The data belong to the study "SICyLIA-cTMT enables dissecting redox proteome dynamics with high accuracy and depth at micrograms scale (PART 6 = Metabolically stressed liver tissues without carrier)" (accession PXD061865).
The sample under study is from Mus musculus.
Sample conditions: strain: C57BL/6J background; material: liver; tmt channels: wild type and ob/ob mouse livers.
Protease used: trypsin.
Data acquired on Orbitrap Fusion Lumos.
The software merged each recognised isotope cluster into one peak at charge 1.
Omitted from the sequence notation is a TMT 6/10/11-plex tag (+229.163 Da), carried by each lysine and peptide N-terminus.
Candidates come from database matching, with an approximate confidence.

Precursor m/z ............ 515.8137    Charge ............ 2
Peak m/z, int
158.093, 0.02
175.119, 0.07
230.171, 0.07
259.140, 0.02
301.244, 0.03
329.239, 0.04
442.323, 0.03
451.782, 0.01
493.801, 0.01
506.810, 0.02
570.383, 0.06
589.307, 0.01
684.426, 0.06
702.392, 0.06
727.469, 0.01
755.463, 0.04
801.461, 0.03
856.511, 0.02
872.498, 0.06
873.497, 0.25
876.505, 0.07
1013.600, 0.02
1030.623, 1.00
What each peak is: 175.119 [y1], 589.307 [y5], 702.392 [y6], 329.239 [b1], 442.323 [b2], 570.383 [b3], 684.426 [b4], 755.463 [b5], 856.511 [b6], 158.093 [y1-NH3], 259.140 [y2-NH3], 301.244 [a1], 727.469 [a5], 506.810 [p-H2O(2+)], 1030.623 [p], 230.171 [intact tag]
Sequence: VLQNATR
P(correct): 99%
PTMs: only the fixed ones; Chemical formula: C41[13C]4H80N13[15N]O13; Calculated mass: 1029.6134 Da; Cleavages seen: 6 of 6; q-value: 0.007; From protein: ELMO domain-containing protein 2 (Elmod2, Q8BGF6); Organism: Mus musculus; Order not fixed by the main ion series: none